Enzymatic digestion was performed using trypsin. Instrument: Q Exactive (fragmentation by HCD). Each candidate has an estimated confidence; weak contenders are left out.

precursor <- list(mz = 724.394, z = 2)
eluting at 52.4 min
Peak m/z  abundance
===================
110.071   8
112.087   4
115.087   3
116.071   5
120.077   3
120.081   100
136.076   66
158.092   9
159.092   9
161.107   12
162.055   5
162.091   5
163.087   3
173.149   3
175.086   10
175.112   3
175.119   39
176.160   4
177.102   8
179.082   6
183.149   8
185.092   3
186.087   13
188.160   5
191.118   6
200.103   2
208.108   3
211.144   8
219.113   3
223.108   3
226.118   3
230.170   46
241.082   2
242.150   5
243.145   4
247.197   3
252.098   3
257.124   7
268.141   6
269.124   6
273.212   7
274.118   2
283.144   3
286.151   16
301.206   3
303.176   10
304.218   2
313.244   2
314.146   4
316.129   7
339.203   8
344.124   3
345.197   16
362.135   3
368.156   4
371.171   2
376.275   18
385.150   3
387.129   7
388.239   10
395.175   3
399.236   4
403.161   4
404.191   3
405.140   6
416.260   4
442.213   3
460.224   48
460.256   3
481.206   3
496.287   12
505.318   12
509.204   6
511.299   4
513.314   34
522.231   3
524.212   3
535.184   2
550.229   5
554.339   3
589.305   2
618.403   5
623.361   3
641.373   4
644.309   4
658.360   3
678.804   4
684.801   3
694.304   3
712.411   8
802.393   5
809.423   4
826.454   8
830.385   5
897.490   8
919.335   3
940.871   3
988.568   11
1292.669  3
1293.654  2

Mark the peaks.
y1+ = 376.275; y2+ = 505.318; y3+ = 618.403; y6+ = 988.568; b1+ = 345.197; b2+ = 460.224; b4+ = 644.309; b5+ = 830.385; b2-H2O+ = 442.213; a5+ = 802.393; imm W = 159.092; intact tag = 230.170

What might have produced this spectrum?
(tmt)-DDPSWLEK(tmt)
ID confidence: 0.98